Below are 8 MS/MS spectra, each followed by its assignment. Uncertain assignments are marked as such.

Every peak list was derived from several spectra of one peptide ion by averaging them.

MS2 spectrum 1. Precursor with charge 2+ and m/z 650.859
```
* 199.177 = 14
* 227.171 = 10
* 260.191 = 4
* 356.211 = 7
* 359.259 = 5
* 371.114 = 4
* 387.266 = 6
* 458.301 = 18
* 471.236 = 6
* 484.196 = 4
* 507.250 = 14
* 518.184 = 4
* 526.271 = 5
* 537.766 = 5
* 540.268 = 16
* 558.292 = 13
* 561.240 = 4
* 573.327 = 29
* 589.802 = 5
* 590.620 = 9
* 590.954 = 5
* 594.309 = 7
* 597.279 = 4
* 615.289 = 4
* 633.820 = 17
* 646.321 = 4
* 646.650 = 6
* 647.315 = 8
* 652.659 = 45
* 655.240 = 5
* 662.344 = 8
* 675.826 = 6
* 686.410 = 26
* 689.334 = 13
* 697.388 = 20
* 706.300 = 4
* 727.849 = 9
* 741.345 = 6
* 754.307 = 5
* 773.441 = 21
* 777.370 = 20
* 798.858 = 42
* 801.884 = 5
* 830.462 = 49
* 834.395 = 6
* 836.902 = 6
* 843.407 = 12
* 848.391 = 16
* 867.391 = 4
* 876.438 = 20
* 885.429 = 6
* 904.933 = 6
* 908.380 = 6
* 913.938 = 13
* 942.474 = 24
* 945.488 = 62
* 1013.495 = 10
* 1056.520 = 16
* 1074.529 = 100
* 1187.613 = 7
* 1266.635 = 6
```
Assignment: LIEDGSLDALVR
Reliability: very high, 99%
Ions assigned: 199.18 is a2+, 227.17 is b2+, 356.21 is b3+, 387.27 is y3+, 458.30 is y4+, 471.24 is b4+, 537.77 is y10++, 573.33 is y5+, 594.31 is y11++, 597.28 is b6-H2O+, 615.29 is b6+, 686.41 is y6+, 773.44 is y7+, 830.46 is y8+, 843.41 is b8+, 945.49 is y9+, 1056.52 is y10-H2O+, 1074.53 is y10+, 1187.61 is y11+

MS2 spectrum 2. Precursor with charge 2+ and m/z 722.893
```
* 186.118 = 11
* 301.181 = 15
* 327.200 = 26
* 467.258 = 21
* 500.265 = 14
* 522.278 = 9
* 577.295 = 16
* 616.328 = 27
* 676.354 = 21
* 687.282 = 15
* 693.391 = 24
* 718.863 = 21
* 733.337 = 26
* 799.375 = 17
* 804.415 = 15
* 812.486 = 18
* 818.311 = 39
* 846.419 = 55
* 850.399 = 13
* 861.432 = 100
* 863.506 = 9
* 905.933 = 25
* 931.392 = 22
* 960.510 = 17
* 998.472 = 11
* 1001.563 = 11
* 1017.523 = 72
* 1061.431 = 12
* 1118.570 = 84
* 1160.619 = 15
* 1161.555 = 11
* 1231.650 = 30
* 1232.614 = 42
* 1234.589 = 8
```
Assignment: NVITGVGQVFEGPK
Reliability: very high, 99%
Ions assigned: 186.12 is a2+, 301.18 is y3+, 327.20 is b3+, 467.26 is b5-H2O+, 500.27 is y10-H2O++, 577.30 is y5+, 616.33 is y12++, 676.35 is y6+, 804.42 is y7+, 861.43 is y8+, 960.51 is y9+, 1017.52 is y10+, 1118.57 is y11+, 1231.65 is y12+

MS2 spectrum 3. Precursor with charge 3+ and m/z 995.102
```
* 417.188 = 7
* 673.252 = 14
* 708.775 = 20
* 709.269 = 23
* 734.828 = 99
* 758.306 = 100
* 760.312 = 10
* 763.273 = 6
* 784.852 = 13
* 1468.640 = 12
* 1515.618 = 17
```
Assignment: [Acetyl]-MEHDAHAEASSHAVPPPEDATVDDWAR
Reliability: low, 60%
Ions assigned: 673.25 is b12++, 708.78 is b13++, 709.27 is b13++ isotope, 734.83 is y13++, 758.31 is b14++, 763.27 is b6+, 1468.64 is y13+, 1515.62 is b14+

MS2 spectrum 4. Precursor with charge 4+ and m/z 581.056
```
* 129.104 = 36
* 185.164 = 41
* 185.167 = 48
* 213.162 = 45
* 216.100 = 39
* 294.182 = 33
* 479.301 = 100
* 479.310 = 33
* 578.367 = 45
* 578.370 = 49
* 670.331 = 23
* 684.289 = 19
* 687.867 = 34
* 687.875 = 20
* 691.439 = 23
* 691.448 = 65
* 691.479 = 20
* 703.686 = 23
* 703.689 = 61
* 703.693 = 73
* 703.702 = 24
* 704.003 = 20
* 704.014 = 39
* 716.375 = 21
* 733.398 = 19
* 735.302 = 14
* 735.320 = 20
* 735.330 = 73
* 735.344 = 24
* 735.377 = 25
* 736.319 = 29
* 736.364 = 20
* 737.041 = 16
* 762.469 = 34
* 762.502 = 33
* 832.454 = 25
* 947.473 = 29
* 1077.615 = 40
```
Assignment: LVSQKFEDPAEGEEALVGKFK
Reliability: high, 90%
Ions assigned: 129.10 is y1-H2O+, 185.16 is a2+, 213.16 is b2+, 216.10 is int SQ, 294.18 is y2+, 479.30 is y4+, 578.37 is y5+, 687.87 is y13++, 691.45 is y6+, 703.69 is y19+++, 736.36 is y14-H2O++, 762.50 is y7+, 832.45 is b7+, 947.47 is b8+, 1077.62 is y10+

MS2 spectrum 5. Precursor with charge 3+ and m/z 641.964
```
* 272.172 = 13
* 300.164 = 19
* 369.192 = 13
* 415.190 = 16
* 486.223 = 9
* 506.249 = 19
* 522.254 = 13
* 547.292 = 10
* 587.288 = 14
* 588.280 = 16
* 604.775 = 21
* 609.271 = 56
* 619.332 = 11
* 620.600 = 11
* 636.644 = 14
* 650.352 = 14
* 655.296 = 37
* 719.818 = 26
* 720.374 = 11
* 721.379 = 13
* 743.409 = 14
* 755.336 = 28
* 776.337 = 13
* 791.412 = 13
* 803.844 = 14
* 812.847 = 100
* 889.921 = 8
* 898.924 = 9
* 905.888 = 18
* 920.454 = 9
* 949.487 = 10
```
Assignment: LWDAETGAC[Carbamidomethyl]EATLHGHR
Reliability: very high, 99%
Ions assigned: 272.17 is a2+, 300.16 is b2+, 369.19 is y3+, 415.19 is b3+, 486.22 is b4+, 506.25 is y4+, 604.78 is y11++, 619.33 is y5+, 655.30 is y12++, 719.82 is y13++, 720.37 is y6+, 755.34 is y14++, 791.41 is y7+, 803.84 is y15-H2O++, 812.85 is y15++, 905.89 is y16++, 920.45 is y8+

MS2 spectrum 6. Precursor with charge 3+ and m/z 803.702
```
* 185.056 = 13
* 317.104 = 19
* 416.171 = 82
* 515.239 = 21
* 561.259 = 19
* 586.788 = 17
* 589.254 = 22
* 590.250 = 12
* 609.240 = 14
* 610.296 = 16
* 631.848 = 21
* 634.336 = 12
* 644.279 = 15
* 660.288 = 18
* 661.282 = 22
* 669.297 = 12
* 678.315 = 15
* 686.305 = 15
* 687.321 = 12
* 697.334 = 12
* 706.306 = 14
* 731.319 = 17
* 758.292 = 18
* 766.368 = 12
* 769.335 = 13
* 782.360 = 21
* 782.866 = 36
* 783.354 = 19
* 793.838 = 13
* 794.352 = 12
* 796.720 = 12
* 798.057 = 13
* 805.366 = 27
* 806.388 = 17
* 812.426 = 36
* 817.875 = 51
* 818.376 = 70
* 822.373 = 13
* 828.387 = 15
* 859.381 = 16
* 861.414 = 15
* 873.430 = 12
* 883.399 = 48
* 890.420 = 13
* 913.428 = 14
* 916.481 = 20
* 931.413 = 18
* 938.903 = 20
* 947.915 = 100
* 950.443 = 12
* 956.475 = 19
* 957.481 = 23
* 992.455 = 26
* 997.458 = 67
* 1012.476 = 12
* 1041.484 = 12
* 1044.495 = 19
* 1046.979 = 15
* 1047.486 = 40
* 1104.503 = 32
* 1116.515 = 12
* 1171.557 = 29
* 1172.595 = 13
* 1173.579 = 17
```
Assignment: NSDVVEMASC[Carbamidomethyl]APLFVNDNDRR
Reliability: high, 90%
Ions assigned: 185.06 is b2-NH3+, 317.10 is b3+, 416.17 is b4+, 515.24 is b5+, 644.28 is b6+, 758.29 is b7-NH3+, 782.36 is y13++, 782.87 is y13++ isotope, 817.88 is y14++, 818.38 is y14++ isotope, 883.40 is y15++, 938.90 is y16-H2O++, 947.92 is y16++, 997.46 is y17++, 1046.98 is y18++, 1104.50 is y19++

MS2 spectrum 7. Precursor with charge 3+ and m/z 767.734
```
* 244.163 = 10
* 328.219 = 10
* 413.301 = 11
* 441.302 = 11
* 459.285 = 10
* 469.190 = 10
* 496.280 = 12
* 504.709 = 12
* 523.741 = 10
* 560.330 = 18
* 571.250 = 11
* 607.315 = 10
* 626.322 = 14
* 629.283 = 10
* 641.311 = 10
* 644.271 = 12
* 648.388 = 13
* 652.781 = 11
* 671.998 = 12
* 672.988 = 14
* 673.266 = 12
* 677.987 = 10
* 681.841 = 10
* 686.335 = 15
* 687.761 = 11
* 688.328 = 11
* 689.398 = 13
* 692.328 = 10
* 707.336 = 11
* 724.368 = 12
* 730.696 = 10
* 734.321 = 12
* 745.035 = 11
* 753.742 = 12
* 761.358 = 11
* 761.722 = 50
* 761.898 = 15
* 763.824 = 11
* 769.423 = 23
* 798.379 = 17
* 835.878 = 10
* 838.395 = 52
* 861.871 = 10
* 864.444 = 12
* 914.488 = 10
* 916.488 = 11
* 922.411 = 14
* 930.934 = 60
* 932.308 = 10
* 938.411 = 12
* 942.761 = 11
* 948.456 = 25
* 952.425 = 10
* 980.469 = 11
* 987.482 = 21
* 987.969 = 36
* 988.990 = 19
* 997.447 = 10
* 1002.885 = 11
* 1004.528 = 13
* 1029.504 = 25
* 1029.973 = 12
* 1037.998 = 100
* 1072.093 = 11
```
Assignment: LLTLWFNHGDTSEVQTALQK
Reliability: high, 90%
Ions assigned: 328.22 is b3+, 413.30 is a4+, 441.30 is b4+, 459.29 is y4+, 560.33 is y5+, 641.31 is b11-NH3++, 692.33 is y18+++, 707.34 is y13++, 761.72 is p-H2O+++, 798.38 is b14-H2O++, 916.49 is y8+, 922.41 is y16-NH3++, 930.93 is y16++, 948.46 is b17-H2O++, 987.48 is y17++, 987.97 is y17++ isotope, 1029.50 is y18-NH3++, 1038.00 is y18++

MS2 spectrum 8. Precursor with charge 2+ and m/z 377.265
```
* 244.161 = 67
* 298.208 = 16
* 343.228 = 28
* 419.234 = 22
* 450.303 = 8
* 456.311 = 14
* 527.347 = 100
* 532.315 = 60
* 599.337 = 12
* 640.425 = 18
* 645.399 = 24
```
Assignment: LIALVPK
Reliability: very high, 99%
Ions assigned: 244.16 is y2+, 298.21 is b3+, 343.23 is y3+, 456.31 is y4+, 527.35 is y5+, 640.43 is y6+

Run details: The sample is from Zea mays. The fragments were produced by CID.